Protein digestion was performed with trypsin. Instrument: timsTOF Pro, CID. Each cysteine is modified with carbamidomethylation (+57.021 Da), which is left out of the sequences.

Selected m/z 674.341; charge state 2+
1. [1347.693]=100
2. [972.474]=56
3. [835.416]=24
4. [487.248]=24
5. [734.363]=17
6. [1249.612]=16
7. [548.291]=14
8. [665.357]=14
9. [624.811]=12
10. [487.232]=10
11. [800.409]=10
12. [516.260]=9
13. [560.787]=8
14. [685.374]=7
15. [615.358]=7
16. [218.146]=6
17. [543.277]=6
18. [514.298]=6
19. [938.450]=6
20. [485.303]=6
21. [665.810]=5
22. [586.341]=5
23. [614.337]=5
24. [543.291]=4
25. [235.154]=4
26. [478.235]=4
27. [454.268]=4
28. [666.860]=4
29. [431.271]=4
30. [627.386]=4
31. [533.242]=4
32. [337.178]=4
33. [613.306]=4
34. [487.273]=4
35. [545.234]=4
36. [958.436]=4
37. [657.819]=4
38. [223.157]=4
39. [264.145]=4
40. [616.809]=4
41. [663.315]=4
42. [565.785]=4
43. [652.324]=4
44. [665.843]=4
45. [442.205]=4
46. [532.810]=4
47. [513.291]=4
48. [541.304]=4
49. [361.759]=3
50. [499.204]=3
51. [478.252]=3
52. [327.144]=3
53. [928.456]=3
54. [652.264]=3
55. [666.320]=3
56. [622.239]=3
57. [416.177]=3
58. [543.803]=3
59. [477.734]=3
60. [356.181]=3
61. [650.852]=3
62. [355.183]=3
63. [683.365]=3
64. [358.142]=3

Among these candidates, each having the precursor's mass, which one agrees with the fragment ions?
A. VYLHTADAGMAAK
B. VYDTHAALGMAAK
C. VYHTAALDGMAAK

A
Matched b and y fragment ions: 12 for A, 4 for B and 4 for C.

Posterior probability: 99%
Assigned peaks:
218.15,y(2)
477.73,y(10)-H2O^2+
513.29,b(4)
543.28,y(11)^2+
548.29,y(6)
565.79,b(11)^2+
586.34,a(5)
614.34,b(5)
624.81,y(12)^2+
663.32,y(7)
665.84,precursor-NH3^2+
685.37,b(6)
734.36,y(8)
800.41,b(7)
835.42,y(9)
928.46,b(9)
972.47,y(10)
1347.69,precursor